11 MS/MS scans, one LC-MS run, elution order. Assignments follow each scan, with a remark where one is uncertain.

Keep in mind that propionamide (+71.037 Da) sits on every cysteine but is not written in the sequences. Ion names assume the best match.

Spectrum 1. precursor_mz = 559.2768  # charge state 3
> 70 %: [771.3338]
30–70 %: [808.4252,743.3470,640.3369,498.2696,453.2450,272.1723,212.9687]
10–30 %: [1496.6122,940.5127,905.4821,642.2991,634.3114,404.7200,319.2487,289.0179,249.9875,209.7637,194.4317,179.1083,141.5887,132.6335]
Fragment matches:
* 272.1723 = y2+ +PR
* 498.2696 = y4+ +PE
* 640.3369 = y6+ +AA
* 808.4252 = y8+ +PA
* 404.7200 = y8++
* 905.4821 = y9+ +P
* 453.2450 = y9++
* 642.2991 = b7+
* 771.3338 = b8+ +E
* 743.3470 = a8+
Suggested sequence: RGAGGENEPPAAAPEPR, strong
PTMs: none
Matched intensity: 63%
Protein: Na(+)/H(+) exchange regulatory cofactor NHE-RF1 (NHERF1, Q3SZK8)
Peptide ends: one end was not made by the enzyme

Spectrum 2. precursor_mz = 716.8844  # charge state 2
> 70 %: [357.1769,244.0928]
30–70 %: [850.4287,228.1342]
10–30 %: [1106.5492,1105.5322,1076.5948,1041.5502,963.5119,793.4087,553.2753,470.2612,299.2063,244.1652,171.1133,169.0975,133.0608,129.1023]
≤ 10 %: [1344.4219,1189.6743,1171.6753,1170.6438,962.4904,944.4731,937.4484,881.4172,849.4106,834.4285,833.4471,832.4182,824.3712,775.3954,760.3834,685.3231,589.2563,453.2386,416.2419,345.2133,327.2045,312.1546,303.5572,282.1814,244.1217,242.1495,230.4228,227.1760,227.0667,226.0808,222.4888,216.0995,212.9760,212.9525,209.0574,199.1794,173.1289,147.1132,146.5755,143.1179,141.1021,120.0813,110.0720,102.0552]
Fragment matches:
* 147.1132 = y1+ +K
* 244.1652 = y2+ +P
* 345.2133 = y3+ +T
* 793.4087 = y7+
* 850.4287 = y8+ +G
* 963.5119 = y9+ +L
* 1076.5948 = y10+ +L
* 1189.6743 = y11+ +L
* 244.0928 = b2+ +DQ
* 357.1769 = b3+ +L
* 470.2612 = b4+ +L
* 129.1023 = y1-H2O+
* 327.2045 = y3-H2O+
* 775.3954 = y7-H2O+
* 832.4182 = y8-H2O+
* 1171.6753 = y11-H2O+
* 226.0808 = b2-H2O+
* 227.0667 = b2-NH3+
* 453.2386 = b4-NH3+
* 216.0995 = a2+
* 143.1179 = int LG-CO
* 171.1133 = int LG
* 199.1794 = int LL-CO
* 227.1760 = int LL
* 242.1495 = int QL
Suggested sequence: DQLLLGP(+15.99)TYATPK, moderate

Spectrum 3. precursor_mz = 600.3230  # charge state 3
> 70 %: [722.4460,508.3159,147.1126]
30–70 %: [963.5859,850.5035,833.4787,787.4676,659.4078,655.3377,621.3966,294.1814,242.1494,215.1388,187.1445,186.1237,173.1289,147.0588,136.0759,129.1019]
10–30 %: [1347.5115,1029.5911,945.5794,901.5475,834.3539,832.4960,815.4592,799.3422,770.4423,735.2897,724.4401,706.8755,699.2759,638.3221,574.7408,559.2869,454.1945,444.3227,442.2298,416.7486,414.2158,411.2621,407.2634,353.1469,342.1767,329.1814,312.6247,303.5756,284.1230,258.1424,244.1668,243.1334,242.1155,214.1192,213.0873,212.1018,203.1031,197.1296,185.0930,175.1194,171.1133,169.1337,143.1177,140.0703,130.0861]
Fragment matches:
* 147.1126 = y1+ +K
* 294.1814 = y2+ +F
* 407.2634 = y3+ +L
* 508.3159 = y4+ +T
* 621.3966 = y5+ +I
* 722.4460 = y6+ +T
* 850.5035 = y7+ +Q
* 963.5859 = y8+ +L
* 735.2897 = b7+
* 834.3539 = b8+ +V
* 129.1019 = y1-H2O+
* 130.0861 = y1-NH3+
* 832.4960 = y7-H2O+
* 833.4787 = y7-NH3+
* 416.7486 = y7-H2O++
* 945.5794 = y8-H2O+
* 213.0873 = b2-H2O+
* 284.1230 = b3-H2O+
* 203.1031 = a2+
* 258.1424 = int TGV
Suggested sequence: ETACTTGVLQTITLFK as its M+2 isotope, very strong
PTMs: only the fixed ones
Matched intensity: 41%
Protein: Aspartyl aminopeptidase (DNPEP, Q2HJH1)

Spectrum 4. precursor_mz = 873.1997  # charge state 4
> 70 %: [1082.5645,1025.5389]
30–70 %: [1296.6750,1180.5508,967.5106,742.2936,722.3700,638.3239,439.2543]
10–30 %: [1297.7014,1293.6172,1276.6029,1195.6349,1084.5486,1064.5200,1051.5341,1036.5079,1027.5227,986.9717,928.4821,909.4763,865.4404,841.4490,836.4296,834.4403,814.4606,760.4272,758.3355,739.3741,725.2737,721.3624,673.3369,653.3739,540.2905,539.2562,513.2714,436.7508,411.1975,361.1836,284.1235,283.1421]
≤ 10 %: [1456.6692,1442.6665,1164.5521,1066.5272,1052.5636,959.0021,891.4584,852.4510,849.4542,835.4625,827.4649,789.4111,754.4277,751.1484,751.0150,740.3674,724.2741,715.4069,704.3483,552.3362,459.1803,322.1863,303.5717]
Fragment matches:
* 322.1863 = y2+ +FR
* 540.2905 = y4+ +FA
* 653.3739 = y5+ +L
* 754.4277 = y6+ +T
* 841.4490 = y7+ +S
* 928.4821 = y8+ +S
* 1025.5389 = y9+ +P
* 513.2714 = y9++
* 1082.5645 = y10+ +G
* 1195.6349 = y11+ +L
* 1296.6750 = y12+ +T
* 967.5106 = y18++
* 459.1803 = b4+
* 742.2936 = b7+ +PGE
* 1180.5508 = b11+
* 1293.6172 = b12+ +I
* 1456.6692 = b13+ +Y
* 959.0021 = y18-NH3++
* 724.2741 = b7-H2O+
* 725.2737 = b7-NH3+
* 1276.6029 = b12-NH3+
* 284.1235 = int PGE
* 411.1975 = int PQGQ
* 439.2543 = int PLLD
* 539.2562 = int PQGQQ
* 552.3362 = int PLLDI
* 638.3239 = int PQGQQV
Suggested sequence: ENTNPGEPLLDIYVPQGQQVTLGPSSTLFAFR as its M+1 isotope, very strong
PTMs: none
Matched intensity: 59%
Protein: Cadherin-related family member 5 (CDHR5, A7E2Z4)

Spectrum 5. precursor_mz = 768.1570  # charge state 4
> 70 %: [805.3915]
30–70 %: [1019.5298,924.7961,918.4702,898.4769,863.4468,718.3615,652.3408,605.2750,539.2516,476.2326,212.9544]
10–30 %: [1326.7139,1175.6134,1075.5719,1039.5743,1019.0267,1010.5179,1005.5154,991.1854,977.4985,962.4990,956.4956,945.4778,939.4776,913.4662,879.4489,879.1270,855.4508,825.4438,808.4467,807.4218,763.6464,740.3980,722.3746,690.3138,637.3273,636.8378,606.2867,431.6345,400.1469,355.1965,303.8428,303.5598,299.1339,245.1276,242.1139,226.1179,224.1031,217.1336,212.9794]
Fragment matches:
* 476.2326 = y4+
* 605.2750 = y5+ +E
* 718.3615 = y6+ +L
* 805.3915 = y7+ +S
* 918.4702 = y8+ +L
* 1175.6134 = y11+ +SGL
* 636.8378 = y12++ +P
* 245.1276 = b2+ +FP
* 898.4769 = b16++
* 1019.0267 = b19++ +PSG
* 1075.5719 = b20++ +L
* 939.4776 = b8-H2O+
* 1010.5179 = b19-NH3++
* 217.1336 = a2+
* 224.1031 = int PSG-H2O
* 226.1179 = int PQ
* 242.1139 = int PSG
* 355.1965 = int PSGL
* 1019.5298 = b19++ M+1
Suggested sequence: FPPQTWLSVLRPSSQAPSGLLSLEAEEK as its M+2 isotope, strong
PTMs: none
Matched intensity: 47%
Protein: Phosphopantothenate--cysteine ligase (PPCS, A0A3S5ZP75)

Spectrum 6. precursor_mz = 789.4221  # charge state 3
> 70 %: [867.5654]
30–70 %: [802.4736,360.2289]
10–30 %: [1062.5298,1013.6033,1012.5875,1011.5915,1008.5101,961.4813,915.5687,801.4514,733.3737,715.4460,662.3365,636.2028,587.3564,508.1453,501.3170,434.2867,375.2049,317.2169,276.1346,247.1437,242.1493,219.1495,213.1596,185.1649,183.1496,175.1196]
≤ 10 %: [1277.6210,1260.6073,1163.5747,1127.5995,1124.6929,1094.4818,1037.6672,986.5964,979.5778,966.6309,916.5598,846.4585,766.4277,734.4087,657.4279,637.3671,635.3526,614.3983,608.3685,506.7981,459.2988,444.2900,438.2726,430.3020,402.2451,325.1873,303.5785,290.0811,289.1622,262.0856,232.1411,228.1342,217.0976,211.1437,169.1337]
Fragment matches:
* 317.2169 = y3+ +GIK
* 662.3365 = y6+ +SEE
* 733.3737 = y7+ +A
* 846.4585 = y8+ +L
* 961.4813 = y9+ +D
* 1062.5298 = y10+ +T
* 1163.5747 = y11+ +T
* 1277.6210 = y12+ +N
* 247.1437 = b2+ +VF
* 375.2049 = b3+ +Q
* 635.3526 = b5+ +FL
* 1260.6073 = y12-NH3+
* 219.1495 = a2+
Suggested sequence: VFQFLVLQ(+0.98)LNTTDLASEEGIK, weak or VFQFLVLQLNTTDLASEEGIK as its M+1 isotope, very weak or VFQFLVLQLN(+0.98)TTDLASEEGIK, very weak
Either deamidation, or the instrument picked a heavier isotope.
Protein: Large ribosomal subunit protein mL37 (MRPL37, A4FUC0)

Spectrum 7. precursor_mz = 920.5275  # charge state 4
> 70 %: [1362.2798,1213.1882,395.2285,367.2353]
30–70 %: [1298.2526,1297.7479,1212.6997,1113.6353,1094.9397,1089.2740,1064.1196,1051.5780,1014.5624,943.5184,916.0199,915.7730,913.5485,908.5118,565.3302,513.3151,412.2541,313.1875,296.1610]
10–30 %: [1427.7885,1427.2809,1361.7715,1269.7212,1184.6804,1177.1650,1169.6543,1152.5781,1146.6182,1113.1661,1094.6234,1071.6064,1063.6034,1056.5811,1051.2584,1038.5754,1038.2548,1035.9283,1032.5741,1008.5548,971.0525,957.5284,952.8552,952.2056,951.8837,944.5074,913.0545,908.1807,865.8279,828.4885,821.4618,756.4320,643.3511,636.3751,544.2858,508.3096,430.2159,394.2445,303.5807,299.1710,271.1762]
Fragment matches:
* 513.3151 = y5+
* 828.4885 = y8+ +TTL
* 943.5184 = y9+ +D
* 1071.6064 = y10+ +K
* 1184.6804 = y11+ +L
* 913.0545 = y17++
* 1063.6034 = y20++ +SVD
* 1113.1661 = y21++ +V
* 1177.1650 = y22++ +Q
* 1212.6997 = y23++ +A
* 1297.7479 = y25++ +GI
* 1361.7715 = y27++ +GA
* 908.1807 = y27+++
* 1427.2809 = y28++ +M
* 951.8837 = y28+++
* 1008.5548 = y30+++ +GL
* 1051.2584 = y32+++ +GA
* 313.1875 = b3+ +QLA
* 412.2541 = b4+ +V
* 296.1610 = b3-NH3+
* 394.2445 = b4-H2O+
* 395.2285 = b4-NH3+
* 508.3096 = b5-NH3+
* 565.3302 = b6-NH3+
* 636.3751 = b7-NH3+
* 299.1710 = int AQV
* 908.5118 = y27+++ M+1
* 913.5485 = y17++ M+1
* 1298.2526 = y25++ M+1
* 1362.2798 = y27++ M+1
* 1427.7885 = y28++ M+1
Suggested sequence: QLAVLGAGLMGAGIAQVSVDKGLQTILKDTTLPALGR as its M+3 isotope, moderate or QLAVLGAGLMGAGIAQVSVDKGLQ(+0.98)TILKDTTLPALGR as its M+2 isotope, very weak
Either deamidation, or the instrument picked a heavier isotope.
Protein: enoyl-CoA hydratase (HADHA, A0A3Q1NDR1)

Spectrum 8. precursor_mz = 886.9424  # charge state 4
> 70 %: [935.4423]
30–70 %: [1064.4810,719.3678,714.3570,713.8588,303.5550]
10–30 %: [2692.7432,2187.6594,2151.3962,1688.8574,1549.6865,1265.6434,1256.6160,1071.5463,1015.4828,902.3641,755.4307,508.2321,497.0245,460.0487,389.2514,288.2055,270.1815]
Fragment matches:
* 288.2055 = y2+ +LR
* 389.2514 = y3+ +T
* 719.3678 = y6+ +SQD
* 935.4423 = y8+ +SE
* 1064.4810 = y9+ +E
* 1549.6865 = y13+
* 1015.4828 = b9+
* 1256.6160 = b11+ +LQ
* 270.1815 = int GLV
Suggested sequence: NDQDSLTQLLQLGLVVLGSQDNQESESQDTLR as its M+1 isotope, strong
PTMs: none
Matched intensity: 49%
Protein: Cadherin related family member 2 (CDHR2, A0ABI0NJ88)

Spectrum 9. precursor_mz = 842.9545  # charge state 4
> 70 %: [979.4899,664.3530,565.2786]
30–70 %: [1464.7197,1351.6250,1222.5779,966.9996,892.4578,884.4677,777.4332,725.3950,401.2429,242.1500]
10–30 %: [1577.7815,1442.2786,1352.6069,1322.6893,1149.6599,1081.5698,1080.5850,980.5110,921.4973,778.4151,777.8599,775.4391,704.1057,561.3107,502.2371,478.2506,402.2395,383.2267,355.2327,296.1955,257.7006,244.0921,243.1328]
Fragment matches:
* 478.2506 = y4+
* 565.2786 = y5+ +S
* 664.3530 = y6+ +V
* 777.4332 = y7+ +I
* 892.4578 = y8+ +D
* 979.4899 = y9+ +S
* 1222.5779 = y11+ +DQ
* 1351.6250 = y12+ +E
* 1464.7197 = y13+ +L
* 1577.7815 = y14+ +L
* 401.2429 = b4+
* 884.4677 = b9+
* 1080.5850 = b11+ +PV
* 296.1955 = b3-H2O+
* 383.2267 = b4-H2O+
* 242.1500 = int LQ
* 243.1328 = int LE
* 244.0921 = int DQ
* 355.2327 = int LQL
Suggested sequence: LSLSPGLSEPVLQQVLQLLEDQSDIVSTTEK as its M+2 isotope, strong
PTMs: none
Matched intensity: 68%
Protein: CST complex subunit STN1 (STN1, Q08DB2)

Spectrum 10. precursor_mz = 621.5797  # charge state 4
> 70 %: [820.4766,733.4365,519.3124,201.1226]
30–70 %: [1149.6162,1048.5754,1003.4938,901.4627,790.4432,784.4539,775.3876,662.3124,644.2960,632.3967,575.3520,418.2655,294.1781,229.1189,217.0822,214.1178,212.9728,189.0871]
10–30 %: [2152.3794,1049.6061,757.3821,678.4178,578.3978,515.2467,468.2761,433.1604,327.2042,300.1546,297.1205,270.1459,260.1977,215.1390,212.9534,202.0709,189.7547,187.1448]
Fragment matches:
* 260.1977 = y2+ +IK
* 418.2655 = y4+ +AS
* 519.3124 = y5+ +T
* 632.3967 = y6+ +L
* 733.4365 = y7+ +T
* 820.4766 = y8+ +S
* 1048.5754 = y10+ +DL
* 1149.6162 = y11+ +T
* 515.2467 = b6+
* 662.3124 = b7+ +F
* 775.3876 = b8+ +L
* 1003.4938 = b10+ +LD
* 201.1226 = y4-NH3++
* 644.2960 = b7-H2O+
* 757.3821 = b8-H2O+
* 187.1448 = int TL-CO
* 189.0871 = int ST
* 215.1390 = int TL
* 217.0822 = int SE
* 229.1189 = int LD
Suggested sequence: LGSAADFLLDISETDLSTLTASIK as its M+2 isotope, very strong
PTMs: none
Matched intensity: 60%
Protein: Filamin B (FLNB, E1BKX7)

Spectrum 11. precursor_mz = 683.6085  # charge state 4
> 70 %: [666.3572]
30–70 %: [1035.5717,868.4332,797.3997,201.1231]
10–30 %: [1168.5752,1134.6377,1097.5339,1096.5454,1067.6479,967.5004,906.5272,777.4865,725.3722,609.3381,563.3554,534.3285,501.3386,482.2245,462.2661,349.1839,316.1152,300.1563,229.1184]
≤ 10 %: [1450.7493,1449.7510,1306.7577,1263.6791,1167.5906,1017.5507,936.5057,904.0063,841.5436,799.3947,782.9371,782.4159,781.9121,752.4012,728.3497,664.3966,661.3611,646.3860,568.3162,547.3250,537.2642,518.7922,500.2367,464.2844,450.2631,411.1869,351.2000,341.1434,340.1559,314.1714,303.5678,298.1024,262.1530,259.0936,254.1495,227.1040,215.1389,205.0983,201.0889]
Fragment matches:
* 262.1530 = y2+ +SR
* 349.1839 = y3+ +S
* 462.2661 = y4+ +L
* 609.3381 = y5+ +F
* 666.3572 = y6+ +G
* 797.3997 = y7+ +M
* 868.4332 = y8+ +A
* 967.5004 = y9+ +V
* 1096.5454 = y10+ +E
* 1167.5906 = y11+ +A
* 254.1495 = b3+ +VPG
* 351.2000 = b4+ +P
* 563.3554 = b6+ +VL
* 664.3966 = b7+ +T
* 777.4865 = b8+ +L
* 906.5272 = b9+ +E
* 1035.5717 = b10+ +E
* 1134.6377 = b11+ +V
* 1263.6791 = b12+ +E
* 1449.7510 = b14+ +GE
* 646.3860 = b7-H2O+
* 1017.5507 = b10-H2O+
* 201.0889 = int AE
* 201.1231 = int LS
* 205.0983 = int GF
* 215.1389 = int LT
* 229.1184 = int EV
* 259.0936 = int EE
* 298.1024 = int EGE-H2O
* 300.1563 = int GEL
* 314.1714 = int ELA
* 316.1152 = int EGE
* 464.2844 = int PGPVL
* 1450.7493 = b14+ M+1
Suggested sequence: VPGPVLTLEEVEGELAEVAMGFLSSR as its M+2 isotope, very strong
PTMs: none
Matched intensity: 72%
Protein: Protein phosphatase 1F (PPM1F, E1BF95)

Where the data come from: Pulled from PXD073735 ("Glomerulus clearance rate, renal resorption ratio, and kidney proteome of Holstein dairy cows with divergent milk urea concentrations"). The sample analysed here came from Bos taurus. The peptides come from proteins digested with trypsin. These spectra were measured on Q Exactive HF.